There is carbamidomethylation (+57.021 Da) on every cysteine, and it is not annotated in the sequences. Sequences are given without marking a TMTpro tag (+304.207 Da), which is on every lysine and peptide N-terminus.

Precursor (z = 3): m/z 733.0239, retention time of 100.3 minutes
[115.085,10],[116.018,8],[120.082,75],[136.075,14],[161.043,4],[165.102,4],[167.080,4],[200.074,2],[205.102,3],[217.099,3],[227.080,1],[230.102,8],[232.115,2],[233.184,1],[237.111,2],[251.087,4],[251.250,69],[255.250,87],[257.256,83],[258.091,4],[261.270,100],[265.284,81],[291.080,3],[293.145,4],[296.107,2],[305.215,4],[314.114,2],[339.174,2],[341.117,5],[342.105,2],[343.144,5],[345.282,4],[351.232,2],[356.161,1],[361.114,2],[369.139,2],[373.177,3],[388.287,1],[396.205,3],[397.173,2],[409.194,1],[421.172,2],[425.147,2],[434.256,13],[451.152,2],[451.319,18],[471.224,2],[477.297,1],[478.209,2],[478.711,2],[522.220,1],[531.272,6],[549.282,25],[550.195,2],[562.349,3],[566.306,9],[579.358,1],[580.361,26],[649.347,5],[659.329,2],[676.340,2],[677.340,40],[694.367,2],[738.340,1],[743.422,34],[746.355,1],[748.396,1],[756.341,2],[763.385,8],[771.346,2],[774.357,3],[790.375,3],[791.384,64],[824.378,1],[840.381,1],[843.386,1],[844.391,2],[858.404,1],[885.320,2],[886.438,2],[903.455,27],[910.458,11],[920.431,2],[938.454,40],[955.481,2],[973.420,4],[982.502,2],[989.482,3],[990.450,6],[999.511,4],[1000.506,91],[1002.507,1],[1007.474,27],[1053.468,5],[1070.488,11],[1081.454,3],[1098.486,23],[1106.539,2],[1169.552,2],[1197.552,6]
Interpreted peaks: y1 = 451.319; y2 = 580.361; y3 = 743.422; y4 = 903.455; y5 = 1000.506; b1 = 434.256; b2 = 549.282; b3 = 677.340; b4 = 791.384; b5 = 938.454; b6 = 1098.486; b7 = 1197.552; y2-H2O = 562.349; y5-H2O = 982.502; b2-H2O = 531.272; b3-H2O = 659.329; b4-NH3 = 774.357; b6-NH3 = 1081.454; a3 = 649.347; a4 = 763.385; a5 = 910.458; a6 = 1070.488; a7 = 1169.552; int PC = 258.091; int PCYE = 550.195; imm(F) = 120.082; imm(Y) = 136.075; intact tag = 305.215
Candidate peptides: {"EDQNFCVPCYEK": "very high, 99%"}
Modifications: only the fixed ones
Matched intensity: 47%
Backbone bonds with an ion: 11 of 11
Neutral mass: 2196.050 Da
Order not shown by the fragments: none

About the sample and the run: Sample organism: Cricetulus griseus. Sample details: run type: fraction series; strain: CHO-K1 GS; material: cells; extract: tryptic peptides, high pH reversed-phase fraction; fraction: fraction 2. The digestion used trypsin. Instrument of acquisition: timsTOF Pro.